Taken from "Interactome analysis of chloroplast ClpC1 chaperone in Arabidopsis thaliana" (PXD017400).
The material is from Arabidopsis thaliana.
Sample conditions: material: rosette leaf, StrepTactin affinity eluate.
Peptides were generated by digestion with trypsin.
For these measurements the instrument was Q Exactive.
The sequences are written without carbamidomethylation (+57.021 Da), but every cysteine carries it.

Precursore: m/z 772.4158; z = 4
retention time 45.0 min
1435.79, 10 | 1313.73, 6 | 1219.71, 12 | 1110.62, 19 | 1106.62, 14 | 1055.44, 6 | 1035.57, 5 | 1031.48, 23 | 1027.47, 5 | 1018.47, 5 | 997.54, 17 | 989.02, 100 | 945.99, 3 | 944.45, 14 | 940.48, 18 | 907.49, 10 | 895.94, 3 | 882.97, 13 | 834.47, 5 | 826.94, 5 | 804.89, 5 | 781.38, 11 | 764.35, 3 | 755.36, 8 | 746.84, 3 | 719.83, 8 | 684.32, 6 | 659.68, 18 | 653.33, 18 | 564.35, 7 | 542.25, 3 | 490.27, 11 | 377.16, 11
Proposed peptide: KKFETLSYLPDLTDSELAKEVDYLIR
Match probability: 90%
Modified residues: none
Formula: C141H224N32O45
Theoretical neutral mass: 3085.6223 Da
Precursor mass error: +3.8 ppm
Share of listed intensity explained: 64%
Cleavages seen: 11 of 25
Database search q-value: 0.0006
Neutral mass: 3085.634 Da
Order taken from the database: K1-S7, T13-E16, E20-D22, Y23-R26
Fragment ions: {"y4": 564.35, "y7 +EVD": 907.49, "y8 +K": 1035.57, "y9 +A": 1106.62, "y10 +L": 1219.71, "y15++": 882.97, "y16++ +D": 940.48, "y17++ +P": 989.02, "y17+++": 659.68, "b7": 834.47, "b8 +Y": 997.54, "b9 +L": 1110.62, "b12 +PDL": 1435.79, "b8-H2O++": 490.27}